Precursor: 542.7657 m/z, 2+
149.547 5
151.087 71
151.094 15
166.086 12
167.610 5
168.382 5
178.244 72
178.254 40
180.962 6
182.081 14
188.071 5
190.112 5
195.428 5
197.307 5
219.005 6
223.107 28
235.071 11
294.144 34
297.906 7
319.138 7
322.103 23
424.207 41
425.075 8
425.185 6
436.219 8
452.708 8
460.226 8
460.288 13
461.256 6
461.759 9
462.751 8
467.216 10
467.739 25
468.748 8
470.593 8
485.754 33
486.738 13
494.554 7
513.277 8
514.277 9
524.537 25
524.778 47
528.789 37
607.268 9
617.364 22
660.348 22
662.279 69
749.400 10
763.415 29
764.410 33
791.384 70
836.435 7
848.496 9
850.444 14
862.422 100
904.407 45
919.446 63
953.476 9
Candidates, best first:
1) RLNEFMAGF [secure, 99%]
Modified residues: none | Error: -0.3 ppm | Explained intensity: 28% | Backbone bonds with an ion: 5 of 8 | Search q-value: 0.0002
Peak identities:
* 166.09 = y1
* 223.11 = y2
* 294.14 = y3
* 425.19 = y4
* 460.23 = b8 2+
* 513.28 = b4
* 660.35 = b5
* 791.38 = b6
* 862.42 = b7
* 919.45 = b8

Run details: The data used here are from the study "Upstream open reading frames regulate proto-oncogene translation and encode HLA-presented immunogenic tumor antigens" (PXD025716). The sample is from Homo sapiens. Experimental condition: material: CD34-enriched hematopoietic progenitor cells from mobilized blood; clinical group: benign (no hematological malignancy); extract: HLA class I peptides (W6/32 immunoaffinity); method: nano-LC-MS/MS, Orbitrap Fusion Lumos, CID, positive. The workflow contained no protease digestion step. Fragmented using CID.